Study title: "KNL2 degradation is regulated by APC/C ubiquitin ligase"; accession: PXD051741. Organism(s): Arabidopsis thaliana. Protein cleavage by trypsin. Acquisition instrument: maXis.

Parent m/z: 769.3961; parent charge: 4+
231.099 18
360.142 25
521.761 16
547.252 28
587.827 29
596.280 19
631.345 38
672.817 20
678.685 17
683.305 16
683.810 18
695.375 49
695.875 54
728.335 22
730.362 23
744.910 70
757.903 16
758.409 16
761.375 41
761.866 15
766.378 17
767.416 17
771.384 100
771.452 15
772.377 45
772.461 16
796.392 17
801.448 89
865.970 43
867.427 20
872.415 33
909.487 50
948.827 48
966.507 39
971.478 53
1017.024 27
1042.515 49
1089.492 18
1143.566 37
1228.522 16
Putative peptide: TEELNREVATNSELVQSGKSEISELRR (confidence 0.99)
Modifications: none
Molecular formula: C126H216N40O49
Monoisotopic mass: 3073.5640 Da
Mass error: -2.8 ppm
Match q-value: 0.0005
Labelled peaks: 587.827 = y10^2, 631.345 = y11^2, 695.375 = y12^2, 744.910 = y13^2, 801.448 = y14^2, 865.970 = y15^2, 909.487 = y16^2, 966.507 = y17^2, 1017.024 = y18^2, 948.827 = y25^3, 231.099 = b2, 360.142 = b3, 872.415 = b7, 971.478 = b8, 1042.515 = b9, 521.761 = b9^2, 1143.566 = b10, 672.817 = b12^2, 728.335 = b13-H2O^2, 695.875 = y12^2 iso1